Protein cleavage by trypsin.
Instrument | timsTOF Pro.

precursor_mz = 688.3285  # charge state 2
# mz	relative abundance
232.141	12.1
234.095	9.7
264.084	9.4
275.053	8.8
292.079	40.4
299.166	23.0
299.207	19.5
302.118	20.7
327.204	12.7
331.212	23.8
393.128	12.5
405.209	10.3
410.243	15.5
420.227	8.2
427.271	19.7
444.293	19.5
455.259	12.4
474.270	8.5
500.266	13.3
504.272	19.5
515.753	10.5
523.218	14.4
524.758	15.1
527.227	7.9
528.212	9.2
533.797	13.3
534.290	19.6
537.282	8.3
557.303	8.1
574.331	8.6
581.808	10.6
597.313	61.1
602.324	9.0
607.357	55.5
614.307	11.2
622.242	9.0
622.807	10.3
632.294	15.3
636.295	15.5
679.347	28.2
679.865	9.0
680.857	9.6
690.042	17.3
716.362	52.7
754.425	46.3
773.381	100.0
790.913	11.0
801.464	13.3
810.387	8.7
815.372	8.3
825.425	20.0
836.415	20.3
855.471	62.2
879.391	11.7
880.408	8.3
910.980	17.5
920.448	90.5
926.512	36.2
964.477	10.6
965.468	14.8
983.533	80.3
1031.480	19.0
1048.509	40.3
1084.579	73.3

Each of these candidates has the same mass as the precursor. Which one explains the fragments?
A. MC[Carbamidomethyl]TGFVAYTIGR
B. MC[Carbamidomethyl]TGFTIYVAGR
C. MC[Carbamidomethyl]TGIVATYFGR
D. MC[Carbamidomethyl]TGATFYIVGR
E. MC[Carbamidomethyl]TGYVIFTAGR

Choice D (MC[Carbamidomethyl]TGATFYIVGR).

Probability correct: 0.99
What each peak is:
y9 983.533
y10 1084.579
y7 855.471
y5 607.357
y6 754.425
b2 292.079
y8 926.512
y3 331.212
y4-NH3 427.271
y4 444.293
b3 393.128
y2 232.141
y11^2 622.807
a2 264.084
Further peaks fit a co-eluting peptide: GVGLQFGPDVTER [z=2] - b4 327.204, y3 405.209, b5 455.259, y6 716.362, y7 773.381, y8 920.448, y9 1048.509